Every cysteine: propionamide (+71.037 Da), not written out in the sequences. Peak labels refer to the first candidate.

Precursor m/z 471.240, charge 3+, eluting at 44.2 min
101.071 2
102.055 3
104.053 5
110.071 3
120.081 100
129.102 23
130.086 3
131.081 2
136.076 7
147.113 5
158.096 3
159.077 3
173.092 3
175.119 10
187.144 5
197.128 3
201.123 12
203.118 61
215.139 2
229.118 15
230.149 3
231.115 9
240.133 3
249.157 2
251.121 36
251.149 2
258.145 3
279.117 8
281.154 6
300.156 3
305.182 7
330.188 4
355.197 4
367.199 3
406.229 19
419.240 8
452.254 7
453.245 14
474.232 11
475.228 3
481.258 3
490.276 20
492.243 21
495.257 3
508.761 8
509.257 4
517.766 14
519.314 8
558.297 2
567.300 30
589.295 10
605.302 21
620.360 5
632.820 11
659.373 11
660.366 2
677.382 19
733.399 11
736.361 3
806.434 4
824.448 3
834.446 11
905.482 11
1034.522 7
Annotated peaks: imm(F) (120.081) | a2 (251.121) | y10++ (567.300) | y5 (605.302) | y4 (490.276) | internal VE (229.118) | y8++ (453.245) | y9++ (517.766) | internal VE-CO (201.123) | y6 (733.399) | y8 (905.482) | y7 (834.446) | y11++ (632.820) | y1 (175.119) | internal MV (231.115) | y9-H2O++ (508.761) | y3 (419.240) | b2 (279.117) | y9 (1034.522) | imm(M) (104.053) | y9-NH3++ (509.257) | internal TK (230.149) | internal VEA (300.156) | imm(E) (102.055) | internal AT (173.092) | y6++ (367.199) | y10-H2O++ (558.297)
Peptide: FMVEATKDAPFR (confidence 99%)
Modified residues: none | Monoisotopic mass: 1410.6966 Da | Cleavages seen: 10 of 11 | From protein: Leukocyte elastase inhibitor (SERPINB1, Q1JPB0) | Protein's organism: Bos taurus | Neutral mass: 1410.698 Da

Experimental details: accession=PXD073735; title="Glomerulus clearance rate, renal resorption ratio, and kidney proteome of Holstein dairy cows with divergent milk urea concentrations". The sample was prepared from Bos taurus. Conditions of this sample: strain: German Holstein; material: kidney cortex and medulla; medium: total mixed ration, 15% crude protein. Peptides were generated by digestion with trypsin. Instrument | Q Exactive HF.